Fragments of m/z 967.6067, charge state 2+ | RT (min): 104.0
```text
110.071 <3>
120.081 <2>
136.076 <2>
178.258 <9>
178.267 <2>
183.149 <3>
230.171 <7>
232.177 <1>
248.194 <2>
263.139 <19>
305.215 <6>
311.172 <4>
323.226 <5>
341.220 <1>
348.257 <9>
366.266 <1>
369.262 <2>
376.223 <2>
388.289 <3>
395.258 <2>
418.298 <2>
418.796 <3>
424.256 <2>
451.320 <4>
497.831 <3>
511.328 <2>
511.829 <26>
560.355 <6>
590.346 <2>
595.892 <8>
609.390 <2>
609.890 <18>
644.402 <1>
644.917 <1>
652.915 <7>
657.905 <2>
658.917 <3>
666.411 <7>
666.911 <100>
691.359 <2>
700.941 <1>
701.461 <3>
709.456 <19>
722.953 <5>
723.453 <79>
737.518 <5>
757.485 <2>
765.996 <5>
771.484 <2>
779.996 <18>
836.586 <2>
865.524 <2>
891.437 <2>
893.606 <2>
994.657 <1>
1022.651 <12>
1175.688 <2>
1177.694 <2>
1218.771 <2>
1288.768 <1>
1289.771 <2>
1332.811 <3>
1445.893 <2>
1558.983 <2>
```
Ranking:
1. [TMTpro]-K[TMTpro]VGEPVNLLIPF | high
Chemical formula: C80[13C]14H154N16[15N]4O22; Error: +4.7 ppm; Explained intensity: 62%; Cleavages seen: 9 of 11; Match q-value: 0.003; Protein's organism: Mus musculus; Precursor neutral mass: 1933.199 Da; Specificity: one end was not made by the enzyme
Labelled peaks:
```text
110.071 <3> = unassigned
120.081 <2> = Imm-F
136.076 <2> = unassigned
178.258 <9> = unassigned
178.267 <2> = unassigned
183.149 <3> = unassigned
230.171 <7> = unassigned
232.177 <1> = unassigned
248.194 <2> = unassigned
263.139 <19> = y2
305.215 <6> = tag ion
311.172 <4> = int. PVN
323.226 <5> = unassigned
341.220 <1> = int. NLL
348.257 <9> = unassigned
366.266 <1> = unassigned
369.262 <2> = unassigned
376.223 <2> = y3
388.289 <3> = unassigned
395.258 <2> = unassigned
418.298 <2> = unassigned
418.796 <3> = unassigned
424.256 <2> = int. PVNL
451.320 <4> = unassigned
497.831 <3> = unassigned
511.328 <2> = unassigned
511.829 <26> = unassigned
560.355 <6> = unassigned
590.346 <2> = unassigned
595.892 <8> = unassigned
609.390 <2> = unassigned
609.890 <18> = b6^2
644.402 <1> = unassigned
644.917 <1> = unassigned
652.915 <7> = unassigned
657.905 <2> = b7-H2O^2
658.917 <3> = unassigned
666.411 <7> = unassigned
666.911 <100> = b7^2
691.359 <2> = unassigned
700.941 <1> = unassigned
701.461 <3> = unassigned
709.456 <19> = unassigned
722.953 <5> = unassigned
723.453 <79> = b8^2
737.518 <5> = b1
757.485 <2> = unassigned
765.996 <5> = unassigned
771.484 <2> = b9-NH3^2
779.996 <18> = b9^2
836.586 <2> = b2
865.524 <2> = unassigned
891.437 <2> = unassigned
893.606 <2> = b3
994.657 <1> = a4
1022.651 <12> = b4
1175.688 <2> = unassigned
1177.694 <2> = unassigned
1218.771 <2> = b6
1288.768 <1> = unassigned
1289.771 <2> = unassigned
1332.811 <3> = b7
1445.893 <2> = b8
1558.983 <2> = b9
```

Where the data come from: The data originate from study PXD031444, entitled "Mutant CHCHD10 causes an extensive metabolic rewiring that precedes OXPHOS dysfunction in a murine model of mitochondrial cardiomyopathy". The sample is from Mus musculus. Protease: trypsin. Fragment spectra were generated by HCD and measured on Orbitrap Fusion Lumos.